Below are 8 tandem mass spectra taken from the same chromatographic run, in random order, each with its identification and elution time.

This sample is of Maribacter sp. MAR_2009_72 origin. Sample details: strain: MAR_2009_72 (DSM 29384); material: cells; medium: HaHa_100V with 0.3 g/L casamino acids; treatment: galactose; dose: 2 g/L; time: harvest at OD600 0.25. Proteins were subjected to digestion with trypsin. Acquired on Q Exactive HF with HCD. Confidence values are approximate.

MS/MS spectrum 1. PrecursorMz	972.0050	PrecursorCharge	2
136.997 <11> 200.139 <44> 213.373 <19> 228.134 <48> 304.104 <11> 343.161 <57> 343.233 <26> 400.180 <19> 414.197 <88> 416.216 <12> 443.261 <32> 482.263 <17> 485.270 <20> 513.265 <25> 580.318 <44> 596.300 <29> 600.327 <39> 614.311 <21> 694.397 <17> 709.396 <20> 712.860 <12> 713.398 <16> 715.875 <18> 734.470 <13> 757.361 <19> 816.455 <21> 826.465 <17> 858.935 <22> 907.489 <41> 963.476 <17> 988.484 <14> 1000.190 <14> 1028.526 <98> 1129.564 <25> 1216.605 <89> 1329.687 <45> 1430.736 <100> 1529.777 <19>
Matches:
  NIDAVTISTPDHVHGPAAK (prob. 0.99)
Matched peaks: 443.261 y5; 580.318 y6; 1028.526 y10; 1129.564 y11; 1216.605 y12; 1329.687 y13; 1430.736 y14; 715.875 y14++; 228.134 b2; 343.161 b3; 414.197 b4; 513.265 b5; 614.311 b6; 596.300 b6-H2O; 200.139 a2; 485.270 a5
Recorded at 35.5 min

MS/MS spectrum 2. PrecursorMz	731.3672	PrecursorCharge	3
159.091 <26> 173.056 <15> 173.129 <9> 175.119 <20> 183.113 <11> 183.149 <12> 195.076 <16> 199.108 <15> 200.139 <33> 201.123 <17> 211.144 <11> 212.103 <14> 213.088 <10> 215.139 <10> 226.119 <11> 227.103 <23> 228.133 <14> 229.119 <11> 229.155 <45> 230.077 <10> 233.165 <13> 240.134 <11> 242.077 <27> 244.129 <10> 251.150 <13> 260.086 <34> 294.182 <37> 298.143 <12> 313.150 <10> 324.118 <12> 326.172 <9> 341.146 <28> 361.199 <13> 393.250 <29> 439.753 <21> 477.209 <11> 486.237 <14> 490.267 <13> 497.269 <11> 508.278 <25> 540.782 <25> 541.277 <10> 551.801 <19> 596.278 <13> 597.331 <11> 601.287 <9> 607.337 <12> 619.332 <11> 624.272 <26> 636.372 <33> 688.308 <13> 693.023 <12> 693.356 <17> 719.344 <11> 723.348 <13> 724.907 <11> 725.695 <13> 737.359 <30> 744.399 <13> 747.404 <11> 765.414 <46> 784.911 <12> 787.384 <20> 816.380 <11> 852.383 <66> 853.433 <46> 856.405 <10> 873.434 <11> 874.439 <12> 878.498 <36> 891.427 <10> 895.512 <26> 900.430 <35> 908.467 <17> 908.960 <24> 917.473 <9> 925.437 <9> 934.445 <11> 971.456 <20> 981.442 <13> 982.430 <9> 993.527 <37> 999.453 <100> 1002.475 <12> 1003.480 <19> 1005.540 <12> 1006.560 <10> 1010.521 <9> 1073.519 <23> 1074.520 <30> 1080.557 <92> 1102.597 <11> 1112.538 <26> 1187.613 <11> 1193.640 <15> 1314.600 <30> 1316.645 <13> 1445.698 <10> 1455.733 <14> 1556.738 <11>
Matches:
  DGSVQHLDFLSDLEKDVFK (prob. 0.99)
Matched peaks: 294.182 y2; 393.250 y3; 508.278 y4; 636.372 y5; 765.414 y6; 878.498 y7; 439.753 y7++; 993.527 y8; 497.269 y8++; 1080.557 y9; 540.782 y9++; 1193.640 y10; 597.331 y10++; 1455.733 y12; 784.911 y13++; 853.433 y14++; 917.473 y15++; 1010.521 y17++; 693.023 y18+++; 173.056 b2; 260.086 b3; 624.272 b6; 737.359 b7; 852.383 b8; 999.453 b9; 1112.538 b10; 1314.600 b12; 1556.738 b14; 900.430 b16++; 490.267 y4-H2O; 747.404 y6-H2O; 908.467 y15-H2O++; 908.960 y15-NH3++; 242.077 b3-H2O; 341.146 b4-H2O; 719.344 b7-H2O; 981.442 b9-H2O; 982.430 b9-NH3; 891.427 b16-H2O++; 596.278 a6; 971.456 a9; 725.695 precursor-NH3+++; 173.129 internal LS-CO; 183.113 internal LS-H2O; 200.139 internal VQ-CO; 201.123 internal LS; 228.133 internal VQ; 229.119 internal LD; 244.129 internal KD; 251.150 internal HL; 693.356 y18+++ iso1
Apparently also in the isolation window: NPEAFWEEIAEEHFVWR (3+, m/z 730.34): 175.119 y1; 212.103 b2; 361.199 y2; 607.337 y4; 744.399 y5; 873.434 y6; 1002.475 y7; 1073.519 y8
Recorded at 79.1 min

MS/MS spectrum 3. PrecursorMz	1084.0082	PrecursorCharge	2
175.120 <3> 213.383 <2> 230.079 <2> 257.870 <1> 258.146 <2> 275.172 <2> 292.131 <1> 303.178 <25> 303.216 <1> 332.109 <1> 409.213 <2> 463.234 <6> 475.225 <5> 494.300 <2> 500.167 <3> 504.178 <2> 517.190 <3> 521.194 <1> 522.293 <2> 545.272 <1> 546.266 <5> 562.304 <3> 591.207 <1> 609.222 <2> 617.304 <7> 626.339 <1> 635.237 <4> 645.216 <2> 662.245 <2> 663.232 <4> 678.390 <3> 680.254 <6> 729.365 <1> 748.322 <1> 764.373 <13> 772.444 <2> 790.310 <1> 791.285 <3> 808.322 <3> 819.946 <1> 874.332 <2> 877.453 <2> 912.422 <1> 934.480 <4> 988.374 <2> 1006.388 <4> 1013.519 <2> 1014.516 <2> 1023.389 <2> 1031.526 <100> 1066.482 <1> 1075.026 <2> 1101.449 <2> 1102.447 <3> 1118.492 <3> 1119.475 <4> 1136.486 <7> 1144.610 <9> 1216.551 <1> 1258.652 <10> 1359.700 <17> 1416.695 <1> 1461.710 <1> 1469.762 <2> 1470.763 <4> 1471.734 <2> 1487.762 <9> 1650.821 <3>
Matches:
  ASEDNYQTNIPGIFAAGDQR (prob. 0.99)
Matched peaks: 175.120 y1; 303.178 y2; 475.225 y4; 546.266 y5; 617.304 y6; 764.373 y7; 877.453 y8; 934.480 y9; 1031.526 y10; 1144.610 y11; 1258.652 y12; 1359.700 y13; 1487.762 y14; 1650.821 y15; 517.190 b5; 680.254 b6; 808.322 b7; 1023.389 b9; 1136.486 b10; 1013.519 y10-H2O; 1014.516 y10-NH3; 1469.762 y14-H2O; 500.167 b5-NH3; 662.245 b6-H2O; 663.232 b6-NH3; 790.310 b7-H2O; 791.285 b7-NH3; 1006.388 b9-NH3; 1118.492 b10-H2O; 1119.475 b10-NH3; 230.079 internal DN; 292.131 internal YQ; 332.109 internal SED
Recorded at 60.8 min

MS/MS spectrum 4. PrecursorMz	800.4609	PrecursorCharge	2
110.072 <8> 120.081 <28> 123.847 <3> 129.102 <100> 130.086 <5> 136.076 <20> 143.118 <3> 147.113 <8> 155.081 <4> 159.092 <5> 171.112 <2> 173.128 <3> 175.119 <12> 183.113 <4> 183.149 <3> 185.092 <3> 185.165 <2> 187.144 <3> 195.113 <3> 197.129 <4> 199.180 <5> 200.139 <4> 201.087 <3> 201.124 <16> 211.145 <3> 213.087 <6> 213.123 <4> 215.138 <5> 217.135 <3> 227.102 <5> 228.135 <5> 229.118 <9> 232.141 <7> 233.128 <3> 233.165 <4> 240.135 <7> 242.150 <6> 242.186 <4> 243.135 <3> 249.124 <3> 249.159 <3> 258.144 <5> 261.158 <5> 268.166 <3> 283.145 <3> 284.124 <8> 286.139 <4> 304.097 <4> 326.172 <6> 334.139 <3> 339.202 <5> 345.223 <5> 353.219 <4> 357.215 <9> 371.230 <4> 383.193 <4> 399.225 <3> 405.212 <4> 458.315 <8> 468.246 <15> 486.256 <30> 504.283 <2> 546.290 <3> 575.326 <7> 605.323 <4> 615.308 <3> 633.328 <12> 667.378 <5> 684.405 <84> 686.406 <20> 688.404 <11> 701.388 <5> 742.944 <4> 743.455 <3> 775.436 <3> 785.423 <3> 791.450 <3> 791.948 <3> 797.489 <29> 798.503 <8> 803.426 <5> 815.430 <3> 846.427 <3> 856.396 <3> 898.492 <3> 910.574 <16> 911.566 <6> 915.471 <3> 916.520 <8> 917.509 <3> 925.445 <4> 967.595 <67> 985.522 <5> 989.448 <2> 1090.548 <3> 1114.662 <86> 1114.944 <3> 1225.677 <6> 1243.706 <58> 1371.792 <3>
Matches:
  DLKEFGLIPEIIGR (prob. 0.99)
Matched peaks: 175.119 y1; 232.141 y2; 345.223 y3; 458.315 y4; 684.405 y6; 797.489 y7; 910.574 y8; 967.595 y9; 1114.662 y10; 1243.706 y11; 1371.792 y12; 686.406 y12++; 742.944 y13++; 229.118 b2; 357.215 b3; 486.256 b4; 633.328 b5; 803.426 b7; 916.520 b8; 667.378 y6-NH3; 1225.677 y11-H2O; 339.202 b3-H2O; 468.246 b4-H2O; 615.308 b5-H2O; 785.423 b7-H2O; 898.492 b8-H2O; 201.124 a2; 775.436 a7; 791.450 precursor-H2O++; 791.948 precursor-NH3++; 143.118 internal GL-CO; 171.112 internal GL; 183.149 internal IP-CO; 211.145 internal IP; 215.138 internal EI-CO; 227.102 internal PE; 240.135 internal KE-H2O; 242.186 internal LK; 243.135 internal EI; 258.144 internal KE; 334.139 internal EFG; 353.219 internal LKE-H2O; 371.230 internal LKE; 405.212 internal KEF; 120.081 immonium F
Recorded at 75.8 min

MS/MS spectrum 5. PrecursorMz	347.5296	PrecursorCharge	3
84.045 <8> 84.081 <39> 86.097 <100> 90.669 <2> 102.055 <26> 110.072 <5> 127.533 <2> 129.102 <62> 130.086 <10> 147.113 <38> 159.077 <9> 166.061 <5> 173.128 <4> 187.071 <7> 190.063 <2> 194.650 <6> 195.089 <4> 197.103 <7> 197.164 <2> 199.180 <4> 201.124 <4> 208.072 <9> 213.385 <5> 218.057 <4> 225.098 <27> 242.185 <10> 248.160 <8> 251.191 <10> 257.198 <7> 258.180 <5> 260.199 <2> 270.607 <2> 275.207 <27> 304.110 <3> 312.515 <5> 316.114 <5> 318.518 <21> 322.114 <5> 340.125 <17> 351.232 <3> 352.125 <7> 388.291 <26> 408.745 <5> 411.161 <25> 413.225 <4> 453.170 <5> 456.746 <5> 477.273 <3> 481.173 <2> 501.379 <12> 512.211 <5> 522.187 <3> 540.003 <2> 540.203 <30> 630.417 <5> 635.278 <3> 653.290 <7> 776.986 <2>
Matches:
  SHDAELIKK (prob. 0.99)
Matched peaks: 147.113 y1; 275.207 y2; 388.291 y3; 194.650 y3++; 501.379 y4; 251.191 y4++; 630.417 y5; 351.232 y6++; 408.745 y7++; 477.273 y8++; 318.518 y8+++; 225.098 b2; 340.125 b3; 411.161 b4; 540.203 b5; 270.607 b5++; 653.290 b6; 129.102 y1-H2O; 130.086 y1-NH3; 257.198 y2-H2O; 258.180 y2-NH3; 322.114 b3-H2O; 522.187 b5-H2O; 635.278 b6-H2O; 197.103 a2; 512.211 a5; 159.077 internal DA-CO; 187.071 internal DA; 242.185 internal IK; 316.114 internal DAE; 453.170 internal HDAE; 84.045 immonium E-H2O; 84.081 immonium K-NH3; 86.097 immonium L/I; 102.055 immonium E; 110.072 immonium H
Recorded at 11.4 min

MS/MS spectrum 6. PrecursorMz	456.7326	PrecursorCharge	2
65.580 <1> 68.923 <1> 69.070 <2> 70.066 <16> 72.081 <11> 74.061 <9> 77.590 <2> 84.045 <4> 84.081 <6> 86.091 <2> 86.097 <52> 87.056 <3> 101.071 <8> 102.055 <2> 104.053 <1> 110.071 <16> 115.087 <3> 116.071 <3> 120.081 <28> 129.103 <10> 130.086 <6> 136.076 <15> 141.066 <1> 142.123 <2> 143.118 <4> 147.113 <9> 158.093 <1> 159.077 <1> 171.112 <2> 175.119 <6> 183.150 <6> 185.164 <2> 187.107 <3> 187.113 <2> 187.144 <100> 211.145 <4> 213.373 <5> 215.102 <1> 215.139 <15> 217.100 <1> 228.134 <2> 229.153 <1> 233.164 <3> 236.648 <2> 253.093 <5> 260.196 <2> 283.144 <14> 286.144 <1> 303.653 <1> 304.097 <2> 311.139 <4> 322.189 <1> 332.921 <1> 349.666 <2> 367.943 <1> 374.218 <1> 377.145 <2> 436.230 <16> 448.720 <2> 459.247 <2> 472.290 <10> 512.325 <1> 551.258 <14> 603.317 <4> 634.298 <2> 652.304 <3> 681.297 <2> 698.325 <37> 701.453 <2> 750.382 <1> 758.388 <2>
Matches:
  TLFDNFR (prob. 0.99)
Matched peaks: 175.119 y1; 322.189 y2; 436.230 y3; 551.258 y4; 698.325 y5; 349.666 y5++; 215.139 b2; 158.093 y1-NH3; 681.297 y5-NH3; 74.061 a1; 187.144 a2; 377.145 internal FDN; 86.097 immonium L/I; 87.056 immonium N; 120.081 immonium F
Recorded at 56.4 min

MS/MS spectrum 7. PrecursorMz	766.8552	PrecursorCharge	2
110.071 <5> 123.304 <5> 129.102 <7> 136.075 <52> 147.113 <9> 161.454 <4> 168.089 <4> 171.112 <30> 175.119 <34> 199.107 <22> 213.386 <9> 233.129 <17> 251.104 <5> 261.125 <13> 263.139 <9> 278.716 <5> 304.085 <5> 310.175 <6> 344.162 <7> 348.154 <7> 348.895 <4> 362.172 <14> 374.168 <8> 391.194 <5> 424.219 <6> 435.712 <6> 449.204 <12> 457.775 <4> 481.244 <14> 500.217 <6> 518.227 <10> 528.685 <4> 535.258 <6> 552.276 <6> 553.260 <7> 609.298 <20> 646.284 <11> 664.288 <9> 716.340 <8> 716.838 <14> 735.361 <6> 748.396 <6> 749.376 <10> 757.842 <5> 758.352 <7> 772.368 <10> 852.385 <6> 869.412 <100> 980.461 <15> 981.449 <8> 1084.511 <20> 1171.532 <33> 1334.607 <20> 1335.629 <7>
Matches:
  TPYSSQPYGAGNYK (prob. 0.99)
Matched peaks: 147.113 y1; 310.175 y2; 424.219 y3; 481.244 y4; 552.276 y5; 609.298 y6; 772.368 y7; 869.412 y8; 1084.511 y10; 1171.532 y11; 1334.607 y12; 716.340 y13++; 199.107 b2; 362.172 b3; 449.204 b4; 664.288 b6; 981.449 b9; 129.102 y1-H2O; 535.258 y5-NH3; 852.385 y8-NH3; 980.461 y9-NH3; 344.162 b3-H2O; 518.227 b5-H2O; 646.284 b6-H2O; 171.112 a2; 757.842 precursor-H2O++; 758.352 precursor-NH3++; 233.129 internal PY-CO; 251.104 internal YS; 261.125 internal PY; 348.154 internal PYS; 136.075 immonium Y
Recorded at 29.5 min

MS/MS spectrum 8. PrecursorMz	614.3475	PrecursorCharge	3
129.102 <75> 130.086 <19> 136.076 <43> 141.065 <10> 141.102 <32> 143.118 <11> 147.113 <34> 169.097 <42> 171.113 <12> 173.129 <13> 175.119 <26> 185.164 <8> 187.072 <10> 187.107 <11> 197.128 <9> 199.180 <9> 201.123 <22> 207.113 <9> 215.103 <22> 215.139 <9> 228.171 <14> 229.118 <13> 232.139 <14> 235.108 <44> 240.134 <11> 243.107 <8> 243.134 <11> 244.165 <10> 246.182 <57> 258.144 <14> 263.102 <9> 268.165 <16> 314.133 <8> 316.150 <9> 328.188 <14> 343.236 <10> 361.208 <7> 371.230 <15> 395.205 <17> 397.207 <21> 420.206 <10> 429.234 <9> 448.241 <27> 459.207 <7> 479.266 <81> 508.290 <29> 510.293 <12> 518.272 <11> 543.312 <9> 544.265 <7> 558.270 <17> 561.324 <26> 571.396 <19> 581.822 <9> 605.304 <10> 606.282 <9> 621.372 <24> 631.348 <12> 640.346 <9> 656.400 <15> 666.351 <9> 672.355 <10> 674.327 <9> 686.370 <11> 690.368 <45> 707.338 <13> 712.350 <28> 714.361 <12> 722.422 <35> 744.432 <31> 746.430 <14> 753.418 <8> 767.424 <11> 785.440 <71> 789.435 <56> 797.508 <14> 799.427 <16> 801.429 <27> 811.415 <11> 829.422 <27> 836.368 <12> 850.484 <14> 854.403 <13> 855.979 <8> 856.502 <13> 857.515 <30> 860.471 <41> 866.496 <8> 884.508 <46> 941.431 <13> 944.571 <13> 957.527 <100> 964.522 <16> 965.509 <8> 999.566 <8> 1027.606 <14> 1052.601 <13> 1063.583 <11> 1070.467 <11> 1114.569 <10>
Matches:
  VKVSELEVPAVEISDVK (prob. 0.99)
Matched peaks: 147.113 y1; 246.182 y2; 361.208 y3; 448.241 y4; 561.324 y5; 690.368 y6; 789.435 y7; 860.471 y8; 957.527 y9; 479.266 y9++; 228.171 b2; 543.312 b5; 656.400 b6; 785.440 b7; 884.508 b8; 1052.601 b10; 129.102 y1-H2O; 130.086 y1-NH3; 672.355 y6-H2O; 767.424 b7-H2O; 866.496 b8-H2O; 268.165 internal VPA; 316.150 internal VSE; 397.207 internal EVPA; 429.234 internal VSEL; 459.207 internal SELE; 510.293 internal PAVEI
Recorded at 54.3 min